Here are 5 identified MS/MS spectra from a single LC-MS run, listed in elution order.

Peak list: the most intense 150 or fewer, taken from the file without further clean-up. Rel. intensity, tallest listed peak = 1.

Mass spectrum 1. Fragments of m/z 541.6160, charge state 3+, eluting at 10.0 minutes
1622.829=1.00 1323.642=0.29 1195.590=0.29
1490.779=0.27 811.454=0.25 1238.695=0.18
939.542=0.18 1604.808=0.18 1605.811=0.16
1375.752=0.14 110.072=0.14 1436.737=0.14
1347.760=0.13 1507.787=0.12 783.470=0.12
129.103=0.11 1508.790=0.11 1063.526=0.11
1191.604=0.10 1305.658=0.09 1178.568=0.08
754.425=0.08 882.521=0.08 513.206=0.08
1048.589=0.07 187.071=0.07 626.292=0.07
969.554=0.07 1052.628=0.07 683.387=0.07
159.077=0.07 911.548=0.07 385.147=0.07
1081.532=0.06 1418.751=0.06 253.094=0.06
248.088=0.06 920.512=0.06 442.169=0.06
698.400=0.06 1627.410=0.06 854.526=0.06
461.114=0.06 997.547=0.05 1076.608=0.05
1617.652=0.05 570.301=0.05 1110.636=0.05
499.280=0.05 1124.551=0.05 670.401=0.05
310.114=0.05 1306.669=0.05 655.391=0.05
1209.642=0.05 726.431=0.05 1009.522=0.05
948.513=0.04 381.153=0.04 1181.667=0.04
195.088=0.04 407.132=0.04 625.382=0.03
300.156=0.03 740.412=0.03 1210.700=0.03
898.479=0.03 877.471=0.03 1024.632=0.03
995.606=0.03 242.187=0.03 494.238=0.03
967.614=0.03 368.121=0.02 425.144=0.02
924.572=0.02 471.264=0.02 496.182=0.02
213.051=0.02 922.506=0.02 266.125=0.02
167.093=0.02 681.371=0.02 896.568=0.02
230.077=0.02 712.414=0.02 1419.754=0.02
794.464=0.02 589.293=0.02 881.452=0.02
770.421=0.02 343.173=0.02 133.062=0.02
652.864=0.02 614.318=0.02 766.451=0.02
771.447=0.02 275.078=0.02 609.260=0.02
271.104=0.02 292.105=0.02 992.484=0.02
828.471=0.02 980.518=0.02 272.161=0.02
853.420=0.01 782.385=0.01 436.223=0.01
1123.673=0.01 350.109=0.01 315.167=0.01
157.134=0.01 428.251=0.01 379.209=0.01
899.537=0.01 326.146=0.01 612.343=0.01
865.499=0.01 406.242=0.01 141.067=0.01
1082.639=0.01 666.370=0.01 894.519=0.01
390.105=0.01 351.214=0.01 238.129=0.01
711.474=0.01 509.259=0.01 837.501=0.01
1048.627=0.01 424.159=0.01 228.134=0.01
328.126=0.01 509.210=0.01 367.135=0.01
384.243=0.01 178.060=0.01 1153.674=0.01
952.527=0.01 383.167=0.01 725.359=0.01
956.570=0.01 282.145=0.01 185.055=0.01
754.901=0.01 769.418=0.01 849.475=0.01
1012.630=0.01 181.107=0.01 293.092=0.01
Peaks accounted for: 133.062 [y_1], 248.088 [y_2], 385.147 [y_3], 442.169 [y_4], 513.206 [y_5], 626.292 [y_6], 725.359 [y_7], 782.385 [y_8], 853.420 [y_9], 1009.522 [y_10], 1124.551 [y_11], 1195.590 [y_12], 1507.787 [y_15], 187.071 [b_2], 300.156 [b_3], 428.251 [b_4], 614.318 [b_6], 770.421 [b_7], 898.479 [b_9], 997.547 [b_10], 1110.636 [b_11], 1181.667 [b_12], 1238.695 [b_13], 1375.752 [b_14], 1490.779 [b_15], 230.077 [y_2-H2O], 367.135 [y_3-H2O], 368.121 [y_3-NH3], 424.159 [y_4-H2O], 425.144 [y_4-NH3], 496.182 [y_5-NH3], 609.260 [y_6-NH3], 992.484 [y_10-NH3], 1178.568 [y_12-NH3], 589.293 [y_12-H2O++], 1305.658 [y_13-H2O], 1418.751 [y_14-H2O], 282.145 [b_3-H2O], 881.452 [b_9-NH3], 980.518 [b_10-NH3], 159.077 [a_2], 272.161 [a_3], 969.554 [a_10], 1082.639 [a_11], 1153.674 [a_12], 1210.700 [a_13], 1347.760 [a_14], 1622.829 [parent], 228.134 [int(AGV)], 266.125 [int(AGH)], 310.114 [int(GHD)], 315.167 [int(KAD)], 343.173 [int(ADR)], 379.209 [int(LAGH)], 381.153 [int(AGHD)], 110.072 [imm. H], 1306.669 [y_13-H2O isotope], 1419.754 [y_14-H2O isotope], 1508.790 [y_15 isotope]
Possible sequences: {"DALKADRAGVLAGHDN": "99%"}
Formula: C67H111N23O24 | Bond coverage: 15 of 15 | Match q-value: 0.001 | Source protein: Guanine nucleotide-binding protein G(I)/G(S)/G(T) subunit beta-1 (GNB1, P62873) | Position in protein: 298-313 | Residues whose order the peaks leave open: none

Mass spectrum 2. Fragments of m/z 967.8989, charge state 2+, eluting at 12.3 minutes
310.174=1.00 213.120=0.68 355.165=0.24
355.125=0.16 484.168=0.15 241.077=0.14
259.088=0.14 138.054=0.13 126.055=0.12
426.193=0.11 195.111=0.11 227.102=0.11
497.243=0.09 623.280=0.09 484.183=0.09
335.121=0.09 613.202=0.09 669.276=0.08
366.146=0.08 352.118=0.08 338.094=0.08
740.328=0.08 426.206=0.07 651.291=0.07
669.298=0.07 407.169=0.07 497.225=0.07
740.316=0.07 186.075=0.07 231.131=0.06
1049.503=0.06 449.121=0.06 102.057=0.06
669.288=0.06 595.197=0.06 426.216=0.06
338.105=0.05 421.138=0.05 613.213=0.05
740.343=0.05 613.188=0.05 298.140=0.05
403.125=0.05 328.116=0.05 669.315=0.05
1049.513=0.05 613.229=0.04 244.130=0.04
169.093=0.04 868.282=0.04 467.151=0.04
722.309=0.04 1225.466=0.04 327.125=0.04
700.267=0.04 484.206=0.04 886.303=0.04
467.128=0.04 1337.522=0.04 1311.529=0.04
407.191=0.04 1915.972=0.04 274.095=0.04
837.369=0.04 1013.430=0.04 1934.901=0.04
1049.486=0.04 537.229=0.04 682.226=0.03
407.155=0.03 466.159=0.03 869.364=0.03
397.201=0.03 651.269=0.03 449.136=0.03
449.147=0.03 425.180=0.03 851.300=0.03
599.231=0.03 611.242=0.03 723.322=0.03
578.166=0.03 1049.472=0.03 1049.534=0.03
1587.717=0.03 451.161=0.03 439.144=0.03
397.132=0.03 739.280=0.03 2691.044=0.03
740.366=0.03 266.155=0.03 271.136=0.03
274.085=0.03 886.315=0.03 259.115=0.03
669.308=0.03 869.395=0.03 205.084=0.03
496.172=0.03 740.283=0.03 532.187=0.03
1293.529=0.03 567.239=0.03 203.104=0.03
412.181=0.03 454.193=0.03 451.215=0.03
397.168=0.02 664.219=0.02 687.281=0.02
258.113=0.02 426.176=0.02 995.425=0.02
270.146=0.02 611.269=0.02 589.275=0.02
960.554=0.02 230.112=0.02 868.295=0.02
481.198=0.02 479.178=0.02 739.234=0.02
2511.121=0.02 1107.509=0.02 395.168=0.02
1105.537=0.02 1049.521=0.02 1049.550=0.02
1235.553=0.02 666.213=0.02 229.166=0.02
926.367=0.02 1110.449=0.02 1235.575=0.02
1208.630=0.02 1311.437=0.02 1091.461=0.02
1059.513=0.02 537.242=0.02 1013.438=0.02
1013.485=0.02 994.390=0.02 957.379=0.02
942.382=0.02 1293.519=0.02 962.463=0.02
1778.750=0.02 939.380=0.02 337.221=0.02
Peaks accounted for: 213.120 [y_2], 310.174 [y_3], 1049.486 [y_11], 1235.553 [y_13], 355.125 [b_3], 484.168 [b_4], 613.213 [b_5], 886.303 [b_8], 195.111 [y_2-H2O], 338.094 [b_3-NH3], 466.159 [b_4-H2O], 595.197 [b_5-H2O], 682.226 [b_6-H2O], 868.282 [b_8-H2O], 327.125 [a_3], 484.206 [int(EPEQ)]
Possible sequences: {"(-17.03)-QNEEESGEPEQAAGDAPPP": "90%"}
Formula: C79H115N21O36 | Bond coverage: 7 of 18 | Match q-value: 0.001 | Source protein: NEDD4 family-interacting protein 1 (NDFIP1, Q9BT67) | Position in protein: 23-41 | Residues whose order the peaks leave open: Q1-E3, G7-E8, P9-A16

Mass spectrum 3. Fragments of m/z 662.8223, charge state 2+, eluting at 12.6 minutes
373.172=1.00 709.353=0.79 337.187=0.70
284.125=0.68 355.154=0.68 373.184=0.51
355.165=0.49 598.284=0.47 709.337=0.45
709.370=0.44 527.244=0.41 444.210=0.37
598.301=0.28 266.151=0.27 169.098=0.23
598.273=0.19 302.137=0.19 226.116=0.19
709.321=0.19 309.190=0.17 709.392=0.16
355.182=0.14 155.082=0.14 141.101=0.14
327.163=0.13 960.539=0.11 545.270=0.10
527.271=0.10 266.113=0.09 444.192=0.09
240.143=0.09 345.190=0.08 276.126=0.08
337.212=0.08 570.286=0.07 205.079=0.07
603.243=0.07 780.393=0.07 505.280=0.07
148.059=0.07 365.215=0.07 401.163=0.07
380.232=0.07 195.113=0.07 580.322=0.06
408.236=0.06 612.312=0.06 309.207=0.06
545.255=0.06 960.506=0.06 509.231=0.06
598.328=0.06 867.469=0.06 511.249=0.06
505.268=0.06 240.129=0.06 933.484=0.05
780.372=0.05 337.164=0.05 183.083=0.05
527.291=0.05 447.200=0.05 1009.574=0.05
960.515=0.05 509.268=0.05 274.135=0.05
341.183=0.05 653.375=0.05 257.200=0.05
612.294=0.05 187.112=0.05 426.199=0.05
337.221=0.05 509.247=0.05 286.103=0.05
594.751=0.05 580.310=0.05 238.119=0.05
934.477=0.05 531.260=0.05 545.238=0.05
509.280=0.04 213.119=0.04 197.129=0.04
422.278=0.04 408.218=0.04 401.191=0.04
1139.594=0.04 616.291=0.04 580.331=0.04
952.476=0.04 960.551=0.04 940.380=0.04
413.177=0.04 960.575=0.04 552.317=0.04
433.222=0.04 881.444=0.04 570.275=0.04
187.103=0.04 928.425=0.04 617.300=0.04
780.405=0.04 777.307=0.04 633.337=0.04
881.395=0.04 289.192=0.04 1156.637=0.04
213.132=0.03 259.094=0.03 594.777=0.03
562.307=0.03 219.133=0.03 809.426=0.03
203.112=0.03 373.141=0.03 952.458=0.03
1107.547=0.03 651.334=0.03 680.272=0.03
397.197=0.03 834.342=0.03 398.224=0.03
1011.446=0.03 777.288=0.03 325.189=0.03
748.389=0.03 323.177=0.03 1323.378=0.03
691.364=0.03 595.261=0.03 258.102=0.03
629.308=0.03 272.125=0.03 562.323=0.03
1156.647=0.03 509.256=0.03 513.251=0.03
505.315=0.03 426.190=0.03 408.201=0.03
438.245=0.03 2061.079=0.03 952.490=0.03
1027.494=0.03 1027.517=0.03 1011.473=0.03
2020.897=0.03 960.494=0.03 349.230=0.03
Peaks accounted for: 148.059 [y_1], 205.079 [y_2], 612.294 [y_7], 709.353 [y_8], 780.393 [y_9], 302.137 [b_3], 373.172 [b_4], 444.210 [b_5], 545.255 [b_6], 616.291 [b_7], 881.444 [b_10], 952.476 [b_11], 284.125 [b_3-H2O], 355.165 [b_4-H2O], 426.199 [b_5-H2O], 527.244 [b_6-H2O], 598.284 [b_7-H2O], 274.135 [a_3], 266.151 [int(APP)], 337.187 [int(APPA)], 341.183 [int(ATAP)], 505.280 [int(PPAAPA)]
Possible sequences: {"(+42.01)-SATAATAPPAAPAGE": "99%"}
Formula: C56H89N15O22 | Bond coverage: 10 of 14 | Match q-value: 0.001 | Source protein: Vesicle-associated membrane protein 2 (VAMP2, P63027) | Position in protein: 2-16 | Residues whose order the peaks leave open: S1-T3, P9-A10, P12-A13

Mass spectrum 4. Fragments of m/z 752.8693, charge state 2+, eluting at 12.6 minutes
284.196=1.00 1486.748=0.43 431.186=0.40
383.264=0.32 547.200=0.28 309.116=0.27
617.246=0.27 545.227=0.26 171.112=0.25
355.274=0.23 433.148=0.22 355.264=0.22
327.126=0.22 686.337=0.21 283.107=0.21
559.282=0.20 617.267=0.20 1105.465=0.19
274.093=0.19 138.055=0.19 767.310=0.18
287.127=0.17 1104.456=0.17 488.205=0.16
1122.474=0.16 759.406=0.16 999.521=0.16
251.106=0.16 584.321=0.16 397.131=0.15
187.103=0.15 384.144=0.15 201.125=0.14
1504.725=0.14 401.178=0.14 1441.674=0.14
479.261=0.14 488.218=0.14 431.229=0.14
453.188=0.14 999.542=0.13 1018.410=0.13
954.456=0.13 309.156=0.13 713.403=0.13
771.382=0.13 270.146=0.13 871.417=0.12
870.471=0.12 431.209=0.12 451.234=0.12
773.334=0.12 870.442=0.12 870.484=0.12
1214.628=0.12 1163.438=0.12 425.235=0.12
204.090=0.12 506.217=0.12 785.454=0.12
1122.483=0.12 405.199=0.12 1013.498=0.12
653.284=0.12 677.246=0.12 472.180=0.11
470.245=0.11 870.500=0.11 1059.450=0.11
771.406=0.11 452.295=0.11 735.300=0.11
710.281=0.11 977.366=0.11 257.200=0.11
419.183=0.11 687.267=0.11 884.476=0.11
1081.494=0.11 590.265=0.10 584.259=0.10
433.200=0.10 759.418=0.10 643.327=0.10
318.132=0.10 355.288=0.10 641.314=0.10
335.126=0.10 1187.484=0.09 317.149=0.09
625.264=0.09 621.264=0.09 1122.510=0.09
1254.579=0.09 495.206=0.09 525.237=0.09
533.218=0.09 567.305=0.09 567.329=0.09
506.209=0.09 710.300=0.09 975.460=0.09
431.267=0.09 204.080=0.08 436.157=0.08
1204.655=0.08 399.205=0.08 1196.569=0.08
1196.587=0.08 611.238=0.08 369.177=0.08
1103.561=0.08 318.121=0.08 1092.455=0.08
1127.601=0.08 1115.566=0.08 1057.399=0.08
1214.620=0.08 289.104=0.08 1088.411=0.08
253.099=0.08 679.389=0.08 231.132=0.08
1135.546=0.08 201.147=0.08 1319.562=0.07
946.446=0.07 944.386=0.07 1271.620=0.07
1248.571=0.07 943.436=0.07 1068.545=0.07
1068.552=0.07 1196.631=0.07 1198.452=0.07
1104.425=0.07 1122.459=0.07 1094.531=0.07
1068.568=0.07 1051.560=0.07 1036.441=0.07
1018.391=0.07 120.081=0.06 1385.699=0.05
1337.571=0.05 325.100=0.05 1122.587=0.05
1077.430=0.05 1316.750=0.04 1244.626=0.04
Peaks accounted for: 419.183 [y_4], 506.217 [y_5], 1122.474 [y_12], 171.112 [b_2], 284.196 [b_3], 383.264 [b_4], 870.471 [b_10], 999.521 [b_11], 1214.620 [b_13], 1271.620 [b_14], 401.178 [y_4-H2O], 488.205 [y_5-H2O], 617.246 [y_6-H2O], 1018.410 [y_11-NH3], 1104.456 [y_12-H2O], 452.295 [b_5-H2O], 1068.545 [b_12-H2O], 1196.587 [b_13-H2O], 1254.579 [b_14-NH3], 1504.725 [parent], 1105.465 [y_12-H2O isotope]
Possible sequences: {"LGLVSGGSAQESQGNT": "90%"}
Formula: C60H101N19O26 | Bond coverage: 8 of 15 | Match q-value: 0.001 | Source protein: Adenosine receptor A2a (ADORA2A, P29274) | Position in protein: 363-378 | Residues whose order the peaks leave open: L1-G2, S5-Q10, N15-T16

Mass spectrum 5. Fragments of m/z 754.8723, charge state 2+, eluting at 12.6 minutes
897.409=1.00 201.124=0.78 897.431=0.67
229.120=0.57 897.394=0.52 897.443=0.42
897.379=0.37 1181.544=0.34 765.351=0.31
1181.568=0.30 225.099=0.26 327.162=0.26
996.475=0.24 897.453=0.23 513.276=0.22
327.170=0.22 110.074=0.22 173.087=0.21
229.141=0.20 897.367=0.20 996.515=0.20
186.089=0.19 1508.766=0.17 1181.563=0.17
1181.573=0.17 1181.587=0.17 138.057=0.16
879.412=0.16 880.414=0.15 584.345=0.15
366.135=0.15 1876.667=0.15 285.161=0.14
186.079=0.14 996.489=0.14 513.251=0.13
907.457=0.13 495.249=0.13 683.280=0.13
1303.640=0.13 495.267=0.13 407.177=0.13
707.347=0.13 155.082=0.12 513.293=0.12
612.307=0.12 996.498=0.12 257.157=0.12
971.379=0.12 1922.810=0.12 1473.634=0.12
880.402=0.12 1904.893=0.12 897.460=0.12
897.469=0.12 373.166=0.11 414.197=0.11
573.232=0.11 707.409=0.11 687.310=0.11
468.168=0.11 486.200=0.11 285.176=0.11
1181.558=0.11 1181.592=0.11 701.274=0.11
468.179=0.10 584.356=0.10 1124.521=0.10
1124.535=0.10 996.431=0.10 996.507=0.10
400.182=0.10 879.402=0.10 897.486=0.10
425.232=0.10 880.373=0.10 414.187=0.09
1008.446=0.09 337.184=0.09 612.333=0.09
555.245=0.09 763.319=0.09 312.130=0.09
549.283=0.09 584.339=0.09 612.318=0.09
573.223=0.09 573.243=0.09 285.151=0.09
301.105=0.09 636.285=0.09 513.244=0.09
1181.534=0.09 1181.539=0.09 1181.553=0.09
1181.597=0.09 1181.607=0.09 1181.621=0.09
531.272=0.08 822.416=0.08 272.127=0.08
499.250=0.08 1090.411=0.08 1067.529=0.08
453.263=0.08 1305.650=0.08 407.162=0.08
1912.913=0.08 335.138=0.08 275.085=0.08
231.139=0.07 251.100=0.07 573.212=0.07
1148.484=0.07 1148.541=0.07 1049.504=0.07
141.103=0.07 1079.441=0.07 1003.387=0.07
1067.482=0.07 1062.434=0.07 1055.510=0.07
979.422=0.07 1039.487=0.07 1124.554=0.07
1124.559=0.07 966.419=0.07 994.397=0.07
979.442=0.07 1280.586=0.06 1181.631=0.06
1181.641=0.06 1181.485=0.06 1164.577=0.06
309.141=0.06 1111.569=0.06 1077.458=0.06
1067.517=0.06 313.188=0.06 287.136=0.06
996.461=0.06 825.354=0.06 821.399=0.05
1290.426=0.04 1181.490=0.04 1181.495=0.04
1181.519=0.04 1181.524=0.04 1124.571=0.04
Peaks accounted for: 486.200 [y_4], 573.223 [y_5], 701.274 [y_6], 897.409 [y_8], 996.475 [y_9], 1067.517 [y_10], 1124.535 [y_11], 1181.553 [y_12], 229.120 [b_2], 513.276 [b_6], 612.333 [b_7], 468.179 [y_4-H2O], 683.280 [y_6-H2O], 879.402 [y_8-H2O], 880.373 [y_8-NH3], 979.442 [y_9-NH3], 1049.504 [y_10-H2O], 495.249 [b_6-H2O], 201.124 [a_2], 584.339 [a_7], 186.089 [int(GGA)], 312.130 [int(SHS)], 110.074 [imm. H]
Possible sequences: {"DLVGGAVPVQSHSEN": "99%"}
Formula: C63H101N19O24 | Bond coverage: 9 of 14 | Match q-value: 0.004 | Source protein: Tumor necrosis factor receptor superfamily member 19 (TNFRSF19, Q9NS68) | Position in protein: 354-368 | Residues whose order the peaks leave open: D1-L2, P8-V9, H12-N15

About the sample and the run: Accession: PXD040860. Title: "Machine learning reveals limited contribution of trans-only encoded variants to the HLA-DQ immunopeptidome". Sample species: Homo sapiens. Sample details: run type: fraction series; strain: IHW09090; material: HLA-homozygous B lymphoblastoid cells; medium: RPMI with 15% fetal bovine serum and sodium pyruvate; extract: HLA-DQ-bound peptides (SPVL3 antibody affinity eluate); fraction: RP-HPLC fraction 17. The peptides went into the measurement without being digested by a protease. The measurements were made on TripleTOF 5600.